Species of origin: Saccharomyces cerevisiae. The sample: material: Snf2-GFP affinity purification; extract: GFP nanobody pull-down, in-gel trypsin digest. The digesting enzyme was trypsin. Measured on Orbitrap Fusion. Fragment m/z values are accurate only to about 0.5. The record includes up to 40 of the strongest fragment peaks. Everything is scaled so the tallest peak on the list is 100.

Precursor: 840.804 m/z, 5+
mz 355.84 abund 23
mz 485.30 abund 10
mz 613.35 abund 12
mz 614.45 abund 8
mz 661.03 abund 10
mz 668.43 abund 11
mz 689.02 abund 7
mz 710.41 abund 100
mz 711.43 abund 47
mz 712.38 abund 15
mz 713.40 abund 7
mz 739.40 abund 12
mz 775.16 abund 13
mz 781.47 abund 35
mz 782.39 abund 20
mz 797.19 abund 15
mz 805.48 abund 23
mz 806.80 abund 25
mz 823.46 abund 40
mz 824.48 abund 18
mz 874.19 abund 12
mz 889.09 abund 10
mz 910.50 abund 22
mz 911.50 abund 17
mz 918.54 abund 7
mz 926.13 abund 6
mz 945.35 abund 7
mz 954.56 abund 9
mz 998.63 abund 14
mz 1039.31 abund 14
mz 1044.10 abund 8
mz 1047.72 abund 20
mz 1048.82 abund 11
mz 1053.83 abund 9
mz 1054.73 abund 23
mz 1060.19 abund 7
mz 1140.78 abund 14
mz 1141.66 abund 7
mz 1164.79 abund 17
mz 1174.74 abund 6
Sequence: N(deam)PFNKPNIETGENHN(deam)GQSISNENDVKPISIEAPQFYR [less likely]; NPFNKPNIETGEN(deam)HN(deam)GQSISNENDVKPISIEAPQFYR [less likely]; NPFN(deam)KPNIETGENHN(deam)GQSISNENDVKPISIEAPQFYR [less likely]; NPFNKPN(deam)IETGENHN(deam)GQSISNENDVKPISIEAPQFYR [less likely]
Same sequence; the site is what is uncertain.
Fragment annotation for the first candidate: 355.84: y(5)^2, 485.30: y(3), 613.35: y(4), 661.03: y(11)^2 or b(18)^3, 710.41: y(5), 711.43: y(5) 13C, 781.47: y(6), 782.39: y(6) 13C, 889.09: y(15)^2, 910.50: y(7), 1047.72: b(19)^2, 1060.19: b(29)^3, 1140.78: b(31)^3